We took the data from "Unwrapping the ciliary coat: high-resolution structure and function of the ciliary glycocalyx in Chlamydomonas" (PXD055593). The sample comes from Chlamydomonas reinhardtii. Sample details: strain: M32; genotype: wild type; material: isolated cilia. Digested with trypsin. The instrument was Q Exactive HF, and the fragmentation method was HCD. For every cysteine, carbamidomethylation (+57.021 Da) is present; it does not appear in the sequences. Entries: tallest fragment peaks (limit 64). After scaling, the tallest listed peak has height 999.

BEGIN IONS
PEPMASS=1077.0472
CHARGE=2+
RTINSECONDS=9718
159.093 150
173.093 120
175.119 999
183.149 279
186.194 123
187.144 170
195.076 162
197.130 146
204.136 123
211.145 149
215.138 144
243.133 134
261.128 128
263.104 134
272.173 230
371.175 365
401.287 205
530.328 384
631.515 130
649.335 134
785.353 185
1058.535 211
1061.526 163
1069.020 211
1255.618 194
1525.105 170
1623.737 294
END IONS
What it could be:
  CPIREELYAQTFDELIR (90%)
Modifications: only the fixed ones
Formula: C95H149N25O30S
Theoretical neutral mass: 2152.0623 Da
Mass error: +8.2 ppm
Explained intensity: 62%
Cleavages seen: 7 of 16
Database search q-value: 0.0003
Specificity: one end was not made by the enzyme
Peak annotations: [(175.119, "y1"), (530.328, "y4"), (371.175, "b3"), (1623.737, "b13"), (183.149, "internal-PI-CO"), (401.287, "y3"), (1255.618, "y10"), (785.353, "b6"), (1061.526, "b8"), (211.145, "internal-PI"), (215.138, "internal-EL-CO"), (263.104, "internal-FD"), (243.133, "internal-EL")]